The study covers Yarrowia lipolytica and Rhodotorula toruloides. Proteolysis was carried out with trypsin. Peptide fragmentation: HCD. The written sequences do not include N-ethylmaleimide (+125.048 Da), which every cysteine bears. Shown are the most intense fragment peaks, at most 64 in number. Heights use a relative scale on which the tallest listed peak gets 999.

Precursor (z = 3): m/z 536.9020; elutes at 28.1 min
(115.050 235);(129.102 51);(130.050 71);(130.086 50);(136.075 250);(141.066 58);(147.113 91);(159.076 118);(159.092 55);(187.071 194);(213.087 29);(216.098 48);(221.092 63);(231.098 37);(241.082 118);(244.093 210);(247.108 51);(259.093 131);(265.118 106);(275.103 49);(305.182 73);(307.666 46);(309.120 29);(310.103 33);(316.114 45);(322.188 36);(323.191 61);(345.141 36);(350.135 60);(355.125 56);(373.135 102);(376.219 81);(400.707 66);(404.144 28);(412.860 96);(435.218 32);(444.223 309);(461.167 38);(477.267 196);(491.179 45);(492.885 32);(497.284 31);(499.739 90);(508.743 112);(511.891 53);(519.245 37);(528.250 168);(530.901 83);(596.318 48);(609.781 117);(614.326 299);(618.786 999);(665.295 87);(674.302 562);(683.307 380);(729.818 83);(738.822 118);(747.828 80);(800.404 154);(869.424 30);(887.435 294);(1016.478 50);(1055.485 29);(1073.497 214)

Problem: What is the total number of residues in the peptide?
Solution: Number of residues: 15.

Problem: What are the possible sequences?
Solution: GGEEYGESWHTAGTK (confident, 99%)

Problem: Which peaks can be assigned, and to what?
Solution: y11++ at 618.786 | y12-H2O++ at 674.302 | y12++ at 683.307 | y8++ at 444.223 | y6+ at 614.326 | y8+ at 887.435 | imm. Y at 136.075 | b2+ at 115.050 | y10+ at 1073.497 | b3+ at 244.093 | y5+ at 477.267 | GE internal at 187.071 | y10-H2O++ at 528.250 | y7+ at 800.404 | EE internal at 259.093 | EE-H2O internal at 241.082 | y13-H2O++ at 738.822 | GT internal at 159.076 | y11-H2O++ at 609.781 | y9++ at 508.743 | b4+ at 373.135 | y1+ at 147.113 | y9-H2O++ at 499.739 | precursor-H2O+++ at 530.901 | y4+ at 376.219 | y13++ at 747.828 | y3+ at 305.182 | y7++ at 400.707 | YG internal at 221.092 | EYG internal at 350.135 | GT-H2O internal at 141.066 | b4-H2O+ at 355.125 | imm. W at 159.092 | y1-H2O+ at 129.102 | y9+ at 1016.478 | y1-NH3+ at 130.086 | a3+ at 216.098 | y6-H2O+ at 596.318 | y6++ at 307.666 | GEE internal at 316.114 | EE-CO internal at 231.098 | a4+ at 345.141 | y8-H2O++ at 435.218 | y8-H2O+ at 869.424 | y10-H2O+ at 1055.485

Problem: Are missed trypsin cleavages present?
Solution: It has none.

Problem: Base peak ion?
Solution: m/z: 618.786 | Ion: y11++ | Description: the last 11 residues (YGESWHTAGTK), charge 2+

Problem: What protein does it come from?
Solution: Prolyl endopeptidase (AAT19DRAFT_14232, A0A2T0AB22, Rhodotorula toruloides), residues 598 to 612; the same sequence is also encoded elsewhere (other genes: 1).